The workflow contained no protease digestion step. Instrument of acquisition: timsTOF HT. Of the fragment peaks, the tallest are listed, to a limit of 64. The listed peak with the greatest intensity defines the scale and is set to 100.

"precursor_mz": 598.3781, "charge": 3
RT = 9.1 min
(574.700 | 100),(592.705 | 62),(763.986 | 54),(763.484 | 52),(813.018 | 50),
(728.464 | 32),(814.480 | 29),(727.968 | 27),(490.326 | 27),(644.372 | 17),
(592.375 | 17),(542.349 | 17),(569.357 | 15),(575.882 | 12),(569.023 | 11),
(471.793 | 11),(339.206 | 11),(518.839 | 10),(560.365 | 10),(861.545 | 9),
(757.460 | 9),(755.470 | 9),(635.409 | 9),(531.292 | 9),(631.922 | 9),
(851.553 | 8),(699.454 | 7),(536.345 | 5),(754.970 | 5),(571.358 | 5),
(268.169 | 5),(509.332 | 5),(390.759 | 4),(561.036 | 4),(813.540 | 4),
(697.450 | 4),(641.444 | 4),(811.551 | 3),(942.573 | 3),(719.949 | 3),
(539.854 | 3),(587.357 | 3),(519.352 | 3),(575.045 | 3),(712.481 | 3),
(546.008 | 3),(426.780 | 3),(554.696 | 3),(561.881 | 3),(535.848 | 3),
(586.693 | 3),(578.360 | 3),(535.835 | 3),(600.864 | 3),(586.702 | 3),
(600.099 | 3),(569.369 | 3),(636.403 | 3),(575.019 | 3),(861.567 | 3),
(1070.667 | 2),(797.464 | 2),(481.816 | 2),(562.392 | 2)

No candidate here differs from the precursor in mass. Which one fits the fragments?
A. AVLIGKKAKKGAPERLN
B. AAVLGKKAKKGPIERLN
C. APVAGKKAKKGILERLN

C.

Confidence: 0.99
Annotated peaks:
y4	531.292
y5	644.372
y6	757.460
y7	814.480
y8	942.573
y8(2+)	471.793
y9	1070.667
y9(2+)	535.835
y10(2+)	571.358
y11(2+)	635.409
y12(2+)	699.454
y13(2+)	727.968
y14(2+)	763.484
y15(2+)	813.018
y15(3+)	542.349
y16(2+)	861.545
y16(3+)	574.700
b3	268.169
b4	339.206
b9	851.553
b10(2+)	490.326
b11(2+)	518.839
b13(2+)	631.922
y7-NH3	797.464
y14-NH3(2+)	754.970
b10-NH3(2+)	481.816
prec-H2O(3+)	592.375
prec-NH3(3+)	592.705
y13(2+) iso1	728.464
y14-NH3(2+) iso1	755.470
y14(2+) iso1	763.986